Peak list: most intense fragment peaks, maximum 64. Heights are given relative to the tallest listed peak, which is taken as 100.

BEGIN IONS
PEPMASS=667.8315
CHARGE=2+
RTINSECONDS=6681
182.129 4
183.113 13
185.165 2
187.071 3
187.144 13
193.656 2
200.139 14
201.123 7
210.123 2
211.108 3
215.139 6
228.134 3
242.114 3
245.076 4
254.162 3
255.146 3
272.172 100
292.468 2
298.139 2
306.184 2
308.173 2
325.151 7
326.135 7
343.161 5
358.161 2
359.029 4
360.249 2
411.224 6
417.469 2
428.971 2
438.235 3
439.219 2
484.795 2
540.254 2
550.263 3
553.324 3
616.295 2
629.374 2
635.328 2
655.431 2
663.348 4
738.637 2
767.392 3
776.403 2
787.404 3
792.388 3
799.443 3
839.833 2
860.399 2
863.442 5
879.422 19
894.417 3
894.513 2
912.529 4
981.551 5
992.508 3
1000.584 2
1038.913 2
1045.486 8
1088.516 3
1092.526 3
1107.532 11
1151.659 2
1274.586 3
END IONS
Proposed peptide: QVDISELYDPR 99%
Formula: C58H91N15O21; Share of listed intensity explained: 65%; Organism: Chlorobaculum tepidum; Neutral mass: 1333.648 Da; Order not fixed by the main ion series: Q1-V2, Y8-D9, P10-R11
Assigned peaks: 183.113 int(IS-H2O) | 200.139 a2 | 201.123 int(IS) | 210.123 b2-H2O | 211.108 b2-NH3 | 228.134 b2 | 254.162 y2-H2O | 255.146 y2-NH3 | 272.172 y2 | 325.151 b3-H2O | 326.135 b3-NH3 | 343.161 b3 | 438.235 b4-H2O | 439.219 b4-NH3 | 550.263 y4 | 663.348 y5 | 767.392 b7-H2O | 792.388 y6 | 879.422 y7 | 992.508 y8 | 1045.486 b9-H2O | 1107.532 y9

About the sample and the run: The sample derives from Chlorobaculum tepidum TLS. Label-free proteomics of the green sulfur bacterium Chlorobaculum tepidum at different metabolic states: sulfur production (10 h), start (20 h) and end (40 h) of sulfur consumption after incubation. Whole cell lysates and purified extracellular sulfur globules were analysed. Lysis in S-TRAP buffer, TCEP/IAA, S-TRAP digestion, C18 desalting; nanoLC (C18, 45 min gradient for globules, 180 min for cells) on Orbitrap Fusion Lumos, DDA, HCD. Experimental condition: material: whole cell lysate; time: 40 hours post incubation. The enzyme used for digestion was trypsin. Precursor fragmentation: HCD.